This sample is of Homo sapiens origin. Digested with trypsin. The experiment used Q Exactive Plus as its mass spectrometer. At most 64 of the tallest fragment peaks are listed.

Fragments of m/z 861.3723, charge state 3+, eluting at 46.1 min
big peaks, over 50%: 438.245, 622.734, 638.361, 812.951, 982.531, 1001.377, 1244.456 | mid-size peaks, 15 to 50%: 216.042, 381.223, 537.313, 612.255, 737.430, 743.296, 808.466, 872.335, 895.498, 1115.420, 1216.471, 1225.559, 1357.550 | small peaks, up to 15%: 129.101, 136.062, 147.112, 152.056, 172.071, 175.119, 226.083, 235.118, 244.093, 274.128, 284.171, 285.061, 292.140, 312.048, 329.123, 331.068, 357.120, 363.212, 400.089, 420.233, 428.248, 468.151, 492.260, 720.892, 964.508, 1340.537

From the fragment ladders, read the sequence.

The precursor is at m/z 861.3723, its charge is 3+, and its neutral mass is 2581.095 Da.

Stepping through the y ions from the C-terminus, beginning from water plus a proton (19.018):
y1 147.112: +128.094 = K
y2 284.171: +137.059 = H
y3 381.223: +97.052 = P
y4 438.245: +57.022 = G
y5 537.313: +99.068 = V
y6 638.361: +101.048 = T
y7 737.430: +99.069 = V
y8 808.466: +71.036 = A
y9 895.498: +87.032 = S
y10 982.531: +87.033 = S
y11 1225.559: +243.028 = Y(+79.97)
From: last y ion; to: whole peptide (MH+); difference: 1356.54 = a gap that this step does not resolve

From the N-terminus, the b series, with one proton (1.007) as its origin:
b(n) 612.255: +611.248 = a gap that this step does not resolve
b(n) 743.296: +131.041 = M
b(n) 872.335: +129.039 = E
b(n) 1001.377: +129.042 = E
b(n) 1115.420: +114.043 = N
b(n) 1244.456: +129.036 = E
b(n) 1357.550: +113.094 = L/I

Result: [611.248 Da]MEENELY(+79.97)SSAVTVGPHK, incomplete where a mass is shown. L = Leu or Ile.

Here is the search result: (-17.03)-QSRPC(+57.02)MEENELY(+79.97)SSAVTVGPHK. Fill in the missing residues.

- (-17.03)-QSRPC(+57.02): calculated 611.249, observed 611.248
The whole peptide comes to 2581.098 Da, against 2581.095 measured.

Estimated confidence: 95%
Interpreted peaks: 129.101: y1-H2O, 147.112: y1, 216.042: immonium Y(ph), 226.083: EN-H2O internal, 235.118: PH internal, 244.093: EN internal, 284.171: y2, 292.140: GPH internal, 329.123: LY(+79.97)-CO internal, 331.068: Y(+79.97)S internal, 357.120: LY(+79.97) internal, 363.212: y3-H2O, 381.223: y3, 420.233: y4-H2O, 438.245: y4, 537.313: y5, 612.255: b5, 622.734: b10^2, 638.361: y6, 737.430: y7, 743.296: b6, 808.466: y8, 872.335: b7, 895.498: y9, 982.531: y10, 1001.377: b8, 1115.420: b9, 1216.471: a10, 1225.559: y11, 1244.456: b10, 1357.550: b11